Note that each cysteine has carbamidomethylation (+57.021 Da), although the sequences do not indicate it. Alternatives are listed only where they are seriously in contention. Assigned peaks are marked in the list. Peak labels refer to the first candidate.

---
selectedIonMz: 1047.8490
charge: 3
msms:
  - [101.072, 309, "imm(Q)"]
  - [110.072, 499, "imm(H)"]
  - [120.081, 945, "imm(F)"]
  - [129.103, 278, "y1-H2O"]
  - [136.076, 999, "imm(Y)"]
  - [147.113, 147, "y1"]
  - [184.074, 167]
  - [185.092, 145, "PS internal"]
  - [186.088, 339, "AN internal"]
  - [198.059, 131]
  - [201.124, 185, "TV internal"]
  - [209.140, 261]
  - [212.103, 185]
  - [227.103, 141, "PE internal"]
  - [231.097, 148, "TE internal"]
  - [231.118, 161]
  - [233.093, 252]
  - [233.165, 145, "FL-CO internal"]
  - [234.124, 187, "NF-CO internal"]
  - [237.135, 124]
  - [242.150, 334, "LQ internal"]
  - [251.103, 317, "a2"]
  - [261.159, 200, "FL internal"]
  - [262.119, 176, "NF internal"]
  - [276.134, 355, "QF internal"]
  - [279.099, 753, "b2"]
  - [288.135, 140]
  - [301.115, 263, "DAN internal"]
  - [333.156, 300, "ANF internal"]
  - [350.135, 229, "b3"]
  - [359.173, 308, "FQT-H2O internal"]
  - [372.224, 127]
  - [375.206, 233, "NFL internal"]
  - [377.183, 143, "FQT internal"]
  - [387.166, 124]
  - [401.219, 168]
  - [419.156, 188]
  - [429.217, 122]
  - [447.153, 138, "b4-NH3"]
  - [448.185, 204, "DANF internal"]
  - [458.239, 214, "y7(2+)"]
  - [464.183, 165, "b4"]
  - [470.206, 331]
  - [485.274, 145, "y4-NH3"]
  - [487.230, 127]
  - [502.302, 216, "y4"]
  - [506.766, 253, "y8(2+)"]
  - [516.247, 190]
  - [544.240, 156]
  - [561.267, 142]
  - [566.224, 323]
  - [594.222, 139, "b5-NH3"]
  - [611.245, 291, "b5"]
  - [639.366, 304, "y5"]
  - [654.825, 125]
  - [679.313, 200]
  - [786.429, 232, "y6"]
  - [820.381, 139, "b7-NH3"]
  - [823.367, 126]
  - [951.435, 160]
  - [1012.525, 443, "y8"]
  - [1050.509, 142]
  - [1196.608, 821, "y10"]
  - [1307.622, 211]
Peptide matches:
#1 YDANFLLQFQTVFTEQPSPEFHQQVK, probability 90%
PTMs: none
Monoisotopic mass: 3140.5244 Da
Precursor mass error: +0.3 ppm
Intensity explained: 73%
Bond coverage: 11 of 25
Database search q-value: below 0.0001
Source protein: MIF4G domain-containing protein (NCU07868, U9WGE0)
Residues: 939-964
Taxon: Neurospora crassa
Measured neutral mass: 3140.525 Da

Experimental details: The sample was prepared from Neurospora crassa. Experimental condition: strain: FGSC 2489; genotype: wild type; medium: Vogel's salts, pre-grown on 2% sucrose; treatment: D-galacturonic acid + L-rhamnose; dose: 1 mM each; time: 2 minute. Protease for the digest: trypsin. The instrument in this experiment was Q Exactive.